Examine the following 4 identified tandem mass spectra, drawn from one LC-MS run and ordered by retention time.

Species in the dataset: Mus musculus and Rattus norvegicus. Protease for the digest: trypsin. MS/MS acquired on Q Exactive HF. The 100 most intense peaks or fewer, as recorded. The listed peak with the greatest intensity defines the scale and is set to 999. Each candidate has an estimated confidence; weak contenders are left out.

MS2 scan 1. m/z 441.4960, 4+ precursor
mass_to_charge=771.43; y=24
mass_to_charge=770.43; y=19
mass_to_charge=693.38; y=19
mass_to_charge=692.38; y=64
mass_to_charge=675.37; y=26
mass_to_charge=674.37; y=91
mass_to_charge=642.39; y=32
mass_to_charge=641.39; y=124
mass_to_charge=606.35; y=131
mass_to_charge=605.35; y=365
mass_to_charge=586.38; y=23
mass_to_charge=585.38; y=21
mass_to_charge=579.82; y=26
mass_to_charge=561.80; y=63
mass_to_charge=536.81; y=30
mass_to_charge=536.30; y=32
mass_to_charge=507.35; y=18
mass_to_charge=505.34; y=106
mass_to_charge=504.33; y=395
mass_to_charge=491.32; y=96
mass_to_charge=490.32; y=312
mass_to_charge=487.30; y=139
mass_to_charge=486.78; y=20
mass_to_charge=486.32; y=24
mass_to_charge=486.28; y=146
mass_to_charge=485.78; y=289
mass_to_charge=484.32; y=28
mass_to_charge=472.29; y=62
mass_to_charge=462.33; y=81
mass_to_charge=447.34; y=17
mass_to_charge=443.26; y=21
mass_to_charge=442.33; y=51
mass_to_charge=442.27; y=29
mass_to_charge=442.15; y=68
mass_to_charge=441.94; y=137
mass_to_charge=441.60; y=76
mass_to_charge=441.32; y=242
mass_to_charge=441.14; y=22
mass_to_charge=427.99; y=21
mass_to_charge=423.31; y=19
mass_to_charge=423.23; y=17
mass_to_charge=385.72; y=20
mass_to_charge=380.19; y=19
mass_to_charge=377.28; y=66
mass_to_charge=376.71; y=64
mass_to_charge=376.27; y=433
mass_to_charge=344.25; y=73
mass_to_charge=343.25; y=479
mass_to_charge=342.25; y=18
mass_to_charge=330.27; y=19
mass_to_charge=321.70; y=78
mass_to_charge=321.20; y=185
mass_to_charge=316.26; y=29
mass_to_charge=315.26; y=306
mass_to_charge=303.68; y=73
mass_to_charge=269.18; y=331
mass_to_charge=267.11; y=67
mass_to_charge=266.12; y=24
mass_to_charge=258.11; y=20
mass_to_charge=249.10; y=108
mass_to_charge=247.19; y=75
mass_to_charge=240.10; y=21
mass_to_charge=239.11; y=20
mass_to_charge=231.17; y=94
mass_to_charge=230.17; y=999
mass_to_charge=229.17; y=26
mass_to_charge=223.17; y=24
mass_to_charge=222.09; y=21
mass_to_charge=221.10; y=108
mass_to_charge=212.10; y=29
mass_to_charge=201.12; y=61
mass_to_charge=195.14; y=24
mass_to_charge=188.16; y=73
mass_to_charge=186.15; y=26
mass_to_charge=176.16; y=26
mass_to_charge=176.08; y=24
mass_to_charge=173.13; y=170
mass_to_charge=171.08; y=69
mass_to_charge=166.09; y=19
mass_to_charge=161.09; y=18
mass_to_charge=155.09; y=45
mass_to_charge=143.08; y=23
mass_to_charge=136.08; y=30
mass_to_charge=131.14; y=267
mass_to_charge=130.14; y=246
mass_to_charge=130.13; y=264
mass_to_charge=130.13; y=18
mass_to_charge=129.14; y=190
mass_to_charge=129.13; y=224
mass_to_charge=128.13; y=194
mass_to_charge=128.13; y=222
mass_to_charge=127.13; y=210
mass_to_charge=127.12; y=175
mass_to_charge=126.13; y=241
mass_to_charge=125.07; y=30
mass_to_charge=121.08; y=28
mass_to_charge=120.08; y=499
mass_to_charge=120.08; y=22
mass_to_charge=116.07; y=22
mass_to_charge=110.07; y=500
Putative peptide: [TMT6plex]-LFDSTSLEHQK[TMT6plex] 0.99
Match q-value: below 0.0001
Source protein: Eukaryotic translation initiation factor 3 subunit I (Eif3i, B0BNA7)
Residues: 214-224
Observed mass: 1761.955 Da
Assignments: 376.27 -> y1; 504.33 -> y2; 641.39 -> y3; 321.20 -> y3 2+; 770.43 -> y4; 385.72 -> y4 2+; 485.78 -> y6 2+; 536.30 -> y7 2+; 579.82 -> y8 2+; 343.25 -> b1; 490.32 -> b2; 605.35 -> b3; 692.38 -> b4; 486.32 -> y2-H2O; 487.30 -> y2-NH3; 376.71 -> y4-H2O 2+; 674.37 -> b4-H2O; 315.26 -> a1; 462.33 -> a2; 173.13 -> int SL-CO; 201.12 -> int SL; 239.11 -> int EH-CO; 249.10 -> int EH-H2O; 266.12 -> int HQ; 267.11 -> int EH; 380.19 -> int LEH; 110.07 -> H immonium; 120.08 -> F immonium; 230.17 -> cleaved tag; 126.13 -> reporter ion; 127.12 -> reporter ion; 127.13 -> reporter ion; 128.13 -> reporter ion; 128.13 -> reporter ion; 129.13 -> reporter ion; 129.14 -> reporter ion; 130.13 -> reporter ion; 130.13 -> reporter ion; 130.14 -> reporter ion; 131.14 -> reporter ion; 121.08 -> F immonium M+1; 231.17 -> cleaved tag M+1; 316.26 -> a1 M+1; 321.70 -> y3 2+ M+1; 344.25 -> b1 M+1; 377.28 -> y1 M+1; 486.28 -> y6 2+ M+1; 486.78 -> y6 2+ M+2; 491.32 -> b2 M+1; 505.34 -> y2 M+1; 536.81 -> y7 2+ M+1; 606.35 -> b3 M+1; 642.39 -> y3 M+1; 675.37 -> b4-H2O M+1

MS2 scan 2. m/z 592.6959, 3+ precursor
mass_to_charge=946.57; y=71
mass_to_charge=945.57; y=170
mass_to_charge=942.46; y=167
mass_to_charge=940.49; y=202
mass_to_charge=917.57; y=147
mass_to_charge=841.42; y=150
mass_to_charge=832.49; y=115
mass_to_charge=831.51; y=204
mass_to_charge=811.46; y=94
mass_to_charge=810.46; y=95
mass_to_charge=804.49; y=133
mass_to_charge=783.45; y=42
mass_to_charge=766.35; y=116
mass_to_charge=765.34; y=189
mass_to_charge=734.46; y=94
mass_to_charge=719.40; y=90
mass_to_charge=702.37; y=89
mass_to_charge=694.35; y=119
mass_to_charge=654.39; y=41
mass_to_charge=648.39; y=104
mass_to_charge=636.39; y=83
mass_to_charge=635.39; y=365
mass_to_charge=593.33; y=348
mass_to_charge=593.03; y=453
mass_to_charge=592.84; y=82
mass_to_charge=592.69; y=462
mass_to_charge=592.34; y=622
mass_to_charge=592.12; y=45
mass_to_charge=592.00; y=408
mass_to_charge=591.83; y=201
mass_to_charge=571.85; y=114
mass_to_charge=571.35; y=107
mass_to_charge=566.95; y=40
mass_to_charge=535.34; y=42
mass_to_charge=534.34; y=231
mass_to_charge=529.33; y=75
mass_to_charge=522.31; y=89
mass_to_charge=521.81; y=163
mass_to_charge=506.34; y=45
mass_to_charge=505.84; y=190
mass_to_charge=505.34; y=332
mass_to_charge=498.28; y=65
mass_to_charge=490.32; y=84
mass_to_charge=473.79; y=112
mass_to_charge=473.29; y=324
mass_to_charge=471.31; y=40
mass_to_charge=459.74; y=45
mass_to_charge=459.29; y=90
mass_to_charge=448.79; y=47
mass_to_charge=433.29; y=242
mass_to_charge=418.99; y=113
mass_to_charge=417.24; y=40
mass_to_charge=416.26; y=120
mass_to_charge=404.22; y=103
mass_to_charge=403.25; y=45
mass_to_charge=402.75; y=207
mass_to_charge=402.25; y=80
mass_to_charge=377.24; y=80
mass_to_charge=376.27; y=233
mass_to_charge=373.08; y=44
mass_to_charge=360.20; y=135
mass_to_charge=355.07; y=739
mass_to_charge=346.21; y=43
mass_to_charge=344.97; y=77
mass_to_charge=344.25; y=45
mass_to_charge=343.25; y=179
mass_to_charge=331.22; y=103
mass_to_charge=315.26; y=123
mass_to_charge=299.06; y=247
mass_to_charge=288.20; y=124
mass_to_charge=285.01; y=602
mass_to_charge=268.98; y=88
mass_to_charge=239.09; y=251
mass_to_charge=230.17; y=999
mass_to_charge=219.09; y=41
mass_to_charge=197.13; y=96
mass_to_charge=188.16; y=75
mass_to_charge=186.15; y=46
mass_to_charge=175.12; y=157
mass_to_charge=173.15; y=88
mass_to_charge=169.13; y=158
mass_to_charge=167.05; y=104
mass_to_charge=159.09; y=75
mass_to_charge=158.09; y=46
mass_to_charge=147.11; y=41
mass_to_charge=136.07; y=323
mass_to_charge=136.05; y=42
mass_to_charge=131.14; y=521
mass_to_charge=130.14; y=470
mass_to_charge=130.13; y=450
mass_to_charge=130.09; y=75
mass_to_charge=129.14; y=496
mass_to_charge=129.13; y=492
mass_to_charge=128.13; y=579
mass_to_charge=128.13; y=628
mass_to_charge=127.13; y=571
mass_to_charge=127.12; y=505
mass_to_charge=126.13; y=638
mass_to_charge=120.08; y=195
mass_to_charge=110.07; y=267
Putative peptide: [TMT6plex]-REFGILPVTTGK[TMT6plex] 0.99
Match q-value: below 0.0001
Observed mass: 1775.066 Da
Assignments: 376.27 -> y1; 433.29 -> y2; 534.34 -> y3; 635.39 -> y4; 734.46 -> y5; 831.51 -> y6; 416.26 -> y6 2+; 719.40 -> b4; 360.20 -> b4 2+; 832.49 -> b5; 945.57 -> b6; 473.29 -> b6 2+; 521.81 -> b7 2+; 571.35 -> b8 2+; 498.28 -> b2-NH3; 702.37 -> b4-NH3; 804.49 -> a5; 917.57 -> a6; 120.08 -> F immonium; 230.17 -> cleaved tag; 126.13 -> reporter ion; 127.12 -> reporter ion; 127.13 -> reporter ion; 128.13 -> reporter ion; 128.13 -> reporter ion; 129.13 -> reporter ion; 129.14 -> reporter ion; 130.13 -> reporter ion; 130.14 -> reporter ion; 131.14 -> reporter ion; 473.79 -> b6 2+ M+1; 522.31 -> b7 2+ M+1; 535.34 -> y3 M+1; 571.85 -> b8 2+ M+1; 636.39 -> y4 M+1; 946.57 -> b6 M+1

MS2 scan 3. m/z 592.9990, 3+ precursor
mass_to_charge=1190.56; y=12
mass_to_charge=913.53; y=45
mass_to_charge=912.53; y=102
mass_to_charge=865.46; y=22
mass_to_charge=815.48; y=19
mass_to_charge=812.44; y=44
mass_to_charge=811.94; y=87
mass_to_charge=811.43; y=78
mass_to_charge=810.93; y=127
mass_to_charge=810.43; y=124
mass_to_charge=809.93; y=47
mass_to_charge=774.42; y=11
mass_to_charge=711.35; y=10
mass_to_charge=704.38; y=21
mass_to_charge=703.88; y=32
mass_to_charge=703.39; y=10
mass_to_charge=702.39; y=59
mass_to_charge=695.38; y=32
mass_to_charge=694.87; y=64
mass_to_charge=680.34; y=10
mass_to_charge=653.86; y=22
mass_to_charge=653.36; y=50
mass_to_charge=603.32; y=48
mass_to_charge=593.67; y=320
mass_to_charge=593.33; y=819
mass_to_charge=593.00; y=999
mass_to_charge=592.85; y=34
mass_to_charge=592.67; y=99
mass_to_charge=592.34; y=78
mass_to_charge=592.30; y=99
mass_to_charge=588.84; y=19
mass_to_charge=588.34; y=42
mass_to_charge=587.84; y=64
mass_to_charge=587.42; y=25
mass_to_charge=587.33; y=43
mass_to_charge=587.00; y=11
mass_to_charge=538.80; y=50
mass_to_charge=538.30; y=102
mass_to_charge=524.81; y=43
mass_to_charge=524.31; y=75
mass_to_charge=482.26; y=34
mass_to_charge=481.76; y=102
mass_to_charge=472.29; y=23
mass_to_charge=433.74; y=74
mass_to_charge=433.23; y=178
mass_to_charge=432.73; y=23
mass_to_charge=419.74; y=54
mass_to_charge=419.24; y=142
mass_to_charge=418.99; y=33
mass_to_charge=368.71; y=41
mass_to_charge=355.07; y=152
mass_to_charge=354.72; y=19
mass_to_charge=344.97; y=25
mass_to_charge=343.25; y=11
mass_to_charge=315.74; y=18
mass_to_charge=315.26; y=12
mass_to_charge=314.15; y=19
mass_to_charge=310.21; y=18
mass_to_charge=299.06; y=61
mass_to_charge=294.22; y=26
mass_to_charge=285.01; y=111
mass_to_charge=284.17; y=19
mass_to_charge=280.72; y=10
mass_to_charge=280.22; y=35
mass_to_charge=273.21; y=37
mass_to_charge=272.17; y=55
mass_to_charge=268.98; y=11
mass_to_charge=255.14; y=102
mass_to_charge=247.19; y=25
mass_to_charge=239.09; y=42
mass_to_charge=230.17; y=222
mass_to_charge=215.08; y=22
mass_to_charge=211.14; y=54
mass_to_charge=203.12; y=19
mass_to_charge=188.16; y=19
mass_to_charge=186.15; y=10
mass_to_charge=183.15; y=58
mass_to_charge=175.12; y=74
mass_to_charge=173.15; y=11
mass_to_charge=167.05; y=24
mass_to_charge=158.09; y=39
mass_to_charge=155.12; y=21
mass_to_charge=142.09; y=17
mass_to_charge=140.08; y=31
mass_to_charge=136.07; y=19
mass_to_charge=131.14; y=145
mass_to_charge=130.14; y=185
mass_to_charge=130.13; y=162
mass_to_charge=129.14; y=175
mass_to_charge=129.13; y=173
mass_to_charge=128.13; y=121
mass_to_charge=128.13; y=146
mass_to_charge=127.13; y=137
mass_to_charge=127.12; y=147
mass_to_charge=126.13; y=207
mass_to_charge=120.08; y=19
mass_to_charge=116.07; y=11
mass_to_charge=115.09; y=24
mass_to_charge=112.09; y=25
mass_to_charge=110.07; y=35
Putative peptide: [TMT6plex]-K[TMT6plex]C[Methylthio]EPIVMTVPR 0.99
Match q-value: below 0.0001
Observed mass: 1775.975 Da
Assignments: 175.12 -> y1; 272.17 -> y2; 472.29 -> y4; 603.32 -> y5; 702.39 -> y6; 815.48 -> y7; 912.53 -> y8; 1190.56 -> y10; 587.42 -> b1; 294.22 -> b1 2+; 368.71 -> b2 2+; 865.46 -> b3; 433.23 -> b3 2+; 481.76 -> b4 2+; 538.30 -> b5 2+; 587.84 -> b6 2+; 653.36 -> b7 2+; 703.88 -> b8 2+; 158.09 -> y1-NH3; 255.14 -> y2-NH3; 694.87 -> b8-H2O 2+; 587.00 -> precursor-H2O 3+; 593.00 -> precursor 3+; 183.15 -> int PI-CO; 211.14 -> int PI; 310.21 -> int PIV; 112.09 -> R-NH3 immonium; 230.17 -> cleaved tag; 126.13 -> reporter ion; 127.12 -> reporter ion; 127.13 -> reporter ion; 128.13 -> reporter ion; 128.13 -> reporter ion; 129.13 -> reporter ion; 129.14 -> reporter ion; 130.13 -> reporter ion; 130.14 -> reporter ion; 131.14 -> reporter ion; 433.74 -> b3 2+ M+1; 482.26 -> b4 2+ M+1; 538.80 -> b5 2+ M+1; 588.34 -> b6 2+ M+1; 588.84 -> b6 2+ M+2; 593.33 -> precursor 3+ M+1; 593.67 -> precursor 3+ M+2; 653.86 -> b7 2+ M+1; 695.38 -> b8-H2O 2+ M+1; 703.39 -> y6 M+1; 704.38 -> b8 2+ M+1; 913.53 -> y8 M+1

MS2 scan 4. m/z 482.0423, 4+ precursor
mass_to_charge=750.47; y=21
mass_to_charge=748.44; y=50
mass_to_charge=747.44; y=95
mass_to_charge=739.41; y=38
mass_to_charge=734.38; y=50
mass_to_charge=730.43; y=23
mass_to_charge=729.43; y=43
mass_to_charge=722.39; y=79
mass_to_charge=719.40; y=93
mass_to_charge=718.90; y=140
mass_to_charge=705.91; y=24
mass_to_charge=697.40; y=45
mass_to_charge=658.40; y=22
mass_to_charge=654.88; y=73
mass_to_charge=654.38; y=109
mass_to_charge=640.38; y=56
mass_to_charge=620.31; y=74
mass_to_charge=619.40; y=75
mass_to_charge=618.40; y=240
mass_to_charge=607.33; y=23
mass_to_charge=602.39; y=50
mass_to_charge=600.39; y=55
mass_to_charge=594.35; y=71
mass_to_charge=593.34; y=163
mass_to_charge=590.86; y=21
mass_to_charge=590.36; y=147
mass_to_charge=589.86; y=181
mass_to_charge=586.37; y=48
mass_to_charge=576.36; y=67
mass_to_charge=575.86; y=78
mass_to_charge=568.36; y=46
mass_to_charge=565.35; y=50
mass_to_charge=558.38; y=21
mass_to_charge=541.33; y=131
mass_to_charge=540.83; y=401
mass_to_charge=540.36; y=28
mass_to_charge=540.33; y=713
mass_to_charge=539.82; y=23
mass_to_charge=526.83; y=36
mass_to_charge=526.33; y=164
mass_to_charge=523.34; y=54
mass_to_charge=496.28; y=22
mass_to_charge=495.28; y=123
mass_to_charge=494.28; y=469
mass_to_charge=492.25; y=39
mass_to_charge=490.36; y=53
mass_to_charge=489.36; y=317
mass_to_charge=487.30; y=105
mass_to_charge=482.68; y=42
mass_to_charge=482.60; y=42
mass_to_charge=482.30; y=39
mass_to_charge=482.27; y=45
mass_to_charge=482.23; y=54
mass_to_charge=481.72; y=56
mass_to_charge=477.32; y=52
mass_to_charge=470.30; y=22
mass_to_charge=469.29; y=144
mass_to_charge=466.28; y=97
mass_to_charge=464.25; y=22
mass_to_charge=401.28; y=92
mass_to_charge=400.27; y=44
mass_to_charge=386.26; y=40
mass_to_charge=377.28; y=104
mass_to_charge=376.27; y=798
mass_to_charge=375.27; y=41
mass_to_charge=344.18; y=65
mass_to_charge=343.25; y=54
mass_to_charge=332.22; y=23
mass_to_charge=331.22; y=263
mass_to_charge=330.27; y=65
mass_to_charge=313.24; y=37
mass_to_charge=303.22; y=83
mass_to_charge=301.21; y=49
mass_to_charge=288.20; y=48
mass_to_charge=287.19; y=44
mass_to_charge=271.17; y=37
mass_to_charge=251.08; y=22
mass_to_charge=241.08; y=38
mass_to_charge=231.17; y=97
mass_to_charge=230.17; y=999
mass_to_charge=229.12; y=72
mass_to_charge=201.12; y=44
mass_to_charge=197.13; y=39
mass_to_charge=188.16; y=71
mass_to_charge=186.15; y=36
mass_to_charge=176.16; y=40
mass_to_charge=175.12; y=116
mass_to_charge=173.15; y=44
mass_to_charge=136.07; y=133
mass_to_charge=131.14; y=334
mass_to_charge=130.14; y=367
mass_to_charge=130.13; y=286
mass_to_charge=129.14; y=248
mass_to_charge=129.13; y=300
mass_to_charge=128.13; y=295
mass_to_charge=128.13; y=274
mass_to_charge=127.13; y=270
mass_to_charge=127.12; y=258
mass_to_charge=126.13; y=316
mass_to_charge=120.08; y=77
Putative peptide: [TMT6plex]-TYVEK[TMT6plex]VEELK[TMT6plex] 0.99
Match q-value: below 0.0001
Observed mass: 1924.140 Da
Assignments: 376.27 -> y1; 489.36 -> y2; 618.40 -> y3; 747.44 -> y4; 602.39 -> y6 2+; 331.22 -> b1; 494.28 -> b2; 593.34 -> b3; 722.39 -> b4; 540.33 -> b5 2+; 589.86 -> b6 2+; 654.38 -> b7 2+; 718.90 -> b8 2+; 600.39 -> y3-H2O; 729.43 -> y4-H2O; 303.22 -> a1; 466.28 -> a2; 565.35 -> a3; 201.12 -> int VE-CO; 229.12 -> int VE; 469.29 -> int EK[TMT6plex]-H2O; 487.30 -> int EK[TMT6plex]; 568.36 -> int VEK[TMT6plex]-H2O; 586.37 -> int VEK[TMT6plex]; 136.07 -> Y immonium; 230.17 -> cleaved tag; 126.13 -> reporter ion; 127.12 -> reporter ion; 127.13 -> reporter ion; 128.13 -> reporter ion; 128.13 -> reporter ion; 129.13 -> reporter ion; 129.14 -> reporter ion; 130.13 -> reporter ion; 130.14 -> reporter ion; 131.14 -> reporter ion; 231.17 -> cleaved tag M+1; 332.22 -> b1 M+1; 377.28 -> y1 M+1; 470.30 -> int EK[TMT6plex]-H2O M+1; 490.36 -> y2 M+1; 495.28 -> b2 M+1; 496.28 -> b2 M+2; 540.83 -> b5 2+ M+1; 541.33 -> b5 2+ M+2; 590.36 -> b6 2+ M+1; 590.86 -> b6 2+ M+2; 594.35 -> b3 M+1; 619.40 -> y3 M+1; 654.88 -> b7 2+ M+1; 719.40 -> b8 2+ M+1; 730.43 -> y4-H2O M+1; 748.44 -> y4 M+1